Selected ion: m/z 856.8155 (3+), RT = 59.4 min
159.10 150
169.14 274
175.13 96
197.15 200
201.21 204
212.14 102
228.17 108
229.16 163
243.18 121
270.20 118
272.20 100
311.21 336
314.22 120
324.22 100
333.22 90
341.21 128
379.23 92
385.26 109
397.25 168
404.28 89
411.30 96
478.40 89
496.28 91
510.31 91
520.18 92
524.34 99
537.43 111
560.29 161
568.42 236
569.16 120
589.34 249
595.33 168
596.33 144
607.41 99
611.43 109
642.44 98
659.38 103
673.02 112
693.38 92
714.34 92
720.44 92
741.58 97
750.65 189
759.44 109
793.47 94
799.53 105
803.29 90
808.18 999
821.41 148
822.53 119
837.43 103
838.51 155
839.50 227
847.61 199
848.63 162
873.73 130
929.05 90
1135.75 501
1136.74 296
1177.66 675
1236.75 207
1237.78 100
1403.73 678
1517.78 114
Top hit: EVLEAAPLPAVEITPPTVVHTSVAK
Estimated probability: 90%
Lower-ranked matches: none
Modified residues: none | Formula: C117H194N28O36 | Calculated monoisotopic mass: 2567.4211 Da | Source protein: CH-like domain-containing protein (Tb08.29H22.870, Q57VY9) | Position in protein: 117-141 | Organism: Trypanosoma brucei | Precursor neutral mass: 2567.425 Da | Order not fixed by the main ion series: E1-V2, L3-L8, P9-I13, P15-V18, H20-T21, S22-K25
Peak identities: 201.21 (a2 or y2-NH3), 229.16 (b2), 314.22 (a3), 324.22 (b3-H2O), 404.28 (y4), 524.34 (b5-H2O), 568.42 (y11++), 595.33 (b6-H2O), 642.44 (y6), 741.58 (y7), 873.73 (y17++), 1135.75 (y11), 1136.74 (y11 M+1), 1236.75 (y12), 1237.78 (y12 M+1)

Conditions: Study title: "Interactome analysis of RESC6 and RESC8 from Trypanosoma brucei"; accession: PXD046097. Sample species: Trypanosoma brucei. The sample: strain: procyclic form 29-13; material: mitochondrial extract; extract: streptavidin pulldown of biotinylated proteins; genotype: RESC6-TurboID, RESC14 RNAi. The protein sample was treated with trypsin for digestion. Instrument = Orbitrap Fusion Lumos; fragmentation = HCD. Fragments were measured at unit resolution, so match them within 0.5 m/z.